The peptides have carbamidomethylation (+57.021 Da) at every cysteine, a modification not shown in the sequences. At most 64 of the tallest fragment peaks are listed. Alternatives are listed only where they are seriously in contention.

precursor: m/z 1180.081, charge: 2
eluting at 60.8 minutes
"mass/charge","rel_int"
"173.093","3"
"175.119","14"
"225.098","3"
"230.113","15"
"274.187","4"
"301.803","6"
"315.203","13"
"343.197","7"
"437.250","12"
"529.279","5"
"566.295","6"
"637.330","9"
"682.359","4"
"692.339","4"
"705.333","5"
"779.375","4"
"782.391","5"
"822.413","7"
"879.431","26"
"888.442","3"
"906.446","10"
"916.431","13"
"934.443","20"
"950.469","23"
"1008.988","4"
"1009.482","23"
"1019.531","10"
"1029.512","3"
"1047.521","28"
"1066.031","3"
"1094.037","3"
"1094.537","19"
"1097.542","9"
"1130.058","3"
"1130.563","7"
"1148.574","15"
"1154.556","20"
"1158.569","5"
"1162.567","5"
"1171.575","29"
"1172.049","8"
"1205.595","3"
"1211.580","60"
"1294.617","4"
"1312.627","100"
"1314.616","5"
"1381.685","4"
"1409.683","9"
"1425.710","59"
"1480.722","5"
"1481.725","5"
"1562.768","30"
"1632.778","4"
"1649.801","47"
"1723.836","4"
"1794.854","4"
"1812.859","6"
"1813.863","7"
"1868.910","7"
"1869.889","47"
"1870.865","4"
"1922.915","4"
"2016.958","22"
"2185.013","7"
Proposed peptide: TAGIFGYSHLTGGFAGGQAEYVR (99%)
PTMs: none
Formula: C107H155N29O32
Theoretical neutral mass: 2358.1393 Da
Backbone bonds with an ion: 20 of 22
Protein match: Alcohol dehydrogenase-like N-terminal domain-containing protein (SMACR_05859, A0A8S8ZFX1)
Location: 160-182
Order not shown by the fragments: T1-A2, G17-Q18
Matched peaks:
mz,ion
173.093,b2
175.119,y1
225.098,int SH
230.113,b3
274.187,y2
315.203,a4
343.197,b4
437.250,y3
529.279,b6-H2O
566.295,y4
637.330,y5
692.339,b7-H2O
779.375,b8-H2O
822.413,y7
879.431,y8
906.446,a9
916.431,b9-H2O
934.443,b9
950.469,y9
1008.988,y19++
1019.531,a10
1029.512,b10-H2O
1047.521,b10
1094.037,y21++
1097.542,y10
1130.563,b11-H2O
1148.574,b11
1154.556,y11
1205.595,b12
1211.580,y12
1294.617,y13-H2O
1312.627,y13
1381.685,a14
1409.683,b14
1425.710,y14
1480.722,b15
1481.725,b15 13C
1562.768,y15
1632.778,y16-NH3
1649.801,y16
1794.854,y17-H2O
1812.859,y17
1813.863,y17 13C
1869.889,y18
1922.915,b20
2016.958,y19

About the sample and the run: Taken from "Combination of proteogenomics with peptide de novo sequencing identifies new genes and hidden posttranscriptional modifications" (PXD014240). Organism: Sordaria macrospora. The sample: strain: R19027 (wild type); genotype: wild type; genome: PRJNA391581; material: mycelium; time: 7 days; medium: BMM liquid medium; method: trypsin digestion, pH 8. Protein cleavage by trypsin.